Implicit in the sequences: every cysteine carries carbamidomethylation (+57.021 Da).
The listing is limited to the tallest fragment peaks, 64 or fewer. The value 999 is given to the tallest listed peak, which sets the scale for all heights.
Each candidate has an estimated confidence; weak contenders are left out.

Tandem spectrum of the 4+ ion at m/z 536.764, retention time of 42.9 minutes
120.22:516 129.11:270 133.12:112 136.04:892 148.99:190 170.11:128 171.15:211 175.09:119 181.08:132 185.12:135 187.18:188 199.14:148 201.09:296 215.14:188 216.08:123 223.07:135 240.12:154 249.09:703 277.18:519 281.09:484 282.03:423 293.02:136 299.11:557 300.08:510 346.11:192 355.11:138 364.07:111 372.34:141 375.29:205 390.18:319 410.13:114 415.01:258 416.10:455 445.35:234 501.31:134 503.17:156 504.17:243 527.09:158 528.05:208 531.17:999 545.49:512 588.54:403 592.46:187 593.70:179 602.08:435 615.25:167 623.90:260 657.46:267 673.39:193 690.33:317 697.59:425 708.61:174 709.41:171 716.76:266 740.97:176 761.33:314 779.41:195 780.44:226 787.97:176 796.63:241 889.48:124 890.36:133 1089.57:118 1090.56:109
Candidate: FELYCTQIAEKEEAERK - secure
Modifications: only the fixed ones
Formula: C93H146N24O32S
Theoretical neutral mass: 2143.0256 Da
Cleavages seen: 9 of 16
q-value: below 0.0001
Protein's organism: Mycolicibacterium smegmatis
Labelled peaks: 136.04 = imm(Y) | 249.09 = a2 | 277.18 = b2 | 120.22 = imm(F) | 545.49 = y9^2 | 602.08 = y10^2 | 390.18 = b3 | 761.33 = y6 | 129.11 = y1-18 | 716.76 = y12^2 | 796.63 = y13^2 | 445.35 = y7^2 | 615.25 = y5-17 | 503.17 = y4 | 889.48 = y7 | 1089.57 = y9 | 364.07 = y9^3

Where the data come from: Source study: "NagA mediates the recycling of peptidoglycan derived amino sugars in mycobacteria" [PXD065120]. Derived from Mycolicibacterium smegmatis. Experimental condition: material: whole cells; medium: Middlebrook 7H9; time: mid-exponential phase (OD600 0.8); genotype: nagA deletion mutant. Proteins were digested with trypsin. The instrument was Orbitrap Fusion. Expect fragment mass errors of up to 0.5 m/z.